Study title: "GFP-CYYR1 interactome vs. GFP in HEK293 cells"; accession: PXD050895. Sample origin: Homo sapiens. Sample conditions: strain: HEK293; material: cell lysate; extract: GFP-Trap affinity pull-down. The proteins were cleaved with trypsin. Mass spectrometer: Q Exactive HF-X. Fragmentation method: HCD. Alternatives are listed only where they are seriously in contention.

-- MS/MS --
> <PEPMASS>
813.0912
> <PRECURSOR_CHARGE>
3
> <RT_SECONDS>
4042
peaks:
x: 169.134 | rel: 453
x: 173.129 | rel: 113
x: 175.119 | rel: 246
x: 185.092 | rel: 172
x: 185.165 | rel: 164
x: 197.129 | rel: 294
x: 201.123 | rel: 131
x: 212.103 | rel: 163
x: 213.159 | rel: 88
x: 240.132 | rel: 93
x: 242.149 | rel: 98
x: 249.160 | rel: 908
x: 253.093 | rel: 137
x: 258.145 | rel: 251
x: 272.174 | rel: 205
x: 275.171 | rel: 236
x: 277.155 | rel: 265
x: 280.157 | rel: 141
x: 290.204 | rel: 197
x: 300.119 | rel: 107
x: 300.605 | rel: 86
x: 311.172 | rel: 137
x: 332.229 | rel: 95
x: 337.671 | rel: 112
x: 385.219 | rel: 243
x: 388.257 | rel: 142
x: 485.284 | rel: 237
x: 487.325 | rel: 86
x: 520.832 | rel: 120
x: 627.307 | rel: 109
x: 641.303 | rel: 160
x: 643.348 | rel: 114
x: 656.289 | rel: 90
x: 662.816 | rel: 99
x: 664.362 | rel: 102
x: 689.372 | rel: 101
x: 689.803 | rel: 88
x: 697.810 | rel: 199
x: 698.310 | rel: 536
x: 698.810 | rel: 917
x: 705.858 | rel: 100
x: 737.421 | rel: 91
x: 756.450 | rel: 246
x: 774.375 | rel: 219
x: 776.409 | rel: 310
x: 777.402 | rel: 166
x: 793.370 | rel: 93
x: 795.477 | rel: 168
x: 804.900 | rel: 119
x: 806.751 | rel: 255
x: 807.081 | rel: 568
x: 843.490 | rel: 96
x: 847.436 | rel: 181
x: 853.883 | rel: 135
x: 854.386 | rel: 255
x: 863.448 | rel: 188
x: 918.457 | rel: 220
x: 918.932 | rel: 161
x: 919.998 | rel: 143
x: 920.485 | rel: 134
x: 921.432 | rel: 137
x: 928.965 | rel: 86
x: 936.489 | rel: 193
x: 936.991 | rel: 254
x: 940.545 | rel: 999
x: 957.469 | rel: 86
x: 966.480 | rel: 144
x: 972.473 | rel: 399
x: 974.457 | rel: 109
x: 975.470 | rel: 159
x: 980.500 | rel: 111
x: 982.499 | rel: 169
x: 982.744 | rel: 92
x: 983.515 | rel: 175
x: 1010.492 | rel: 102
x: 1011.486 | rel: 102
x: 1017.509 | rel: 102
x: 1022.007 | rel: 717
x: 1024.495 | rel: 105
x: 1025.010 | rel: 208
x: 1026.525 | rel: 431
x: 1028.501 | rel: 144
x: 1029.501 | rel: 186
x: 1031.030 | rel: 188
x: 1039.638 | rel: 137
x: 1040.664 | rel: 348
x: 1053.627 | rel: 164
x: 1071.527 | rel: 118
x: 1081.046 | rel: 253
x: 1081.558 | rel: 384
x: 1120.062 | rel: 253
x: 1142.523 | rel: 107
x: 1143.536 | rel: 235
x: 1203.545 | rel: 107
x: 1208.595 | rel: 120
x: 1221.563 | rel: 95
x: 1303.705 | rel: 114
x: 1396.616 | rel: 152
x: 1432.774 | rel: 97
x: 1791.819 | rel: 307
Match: LYTTSPNVEESYLPSPDVLKGK (confidence 0.90)
Calculated monoisotopic mass: 2436.2424 Da
Measured neutral mass: 2436.252 Da
Order taken from the database: L1-Y2, T3-S5, P6-E9, P16-L19, K20-K22
Assignments: y3+ 332.23, y7+ 756.45, y8+ 843.49, y9+ 940.55, y10+ 1053.63, y12+ 1303.71, y13+ 1432.77, y17++ 936.49, y20++ 1081.05, b2+ 277.16, b11+ 1221.56, y19-NH3++ 1022.01, b11-H2O+ 1203.55, a2+ 249.16, precursor-H2O+++ 807.08, SPD internal 300.12, PNV internal 311.17, PNVEES internal 656.29, y17++ M+1 936.99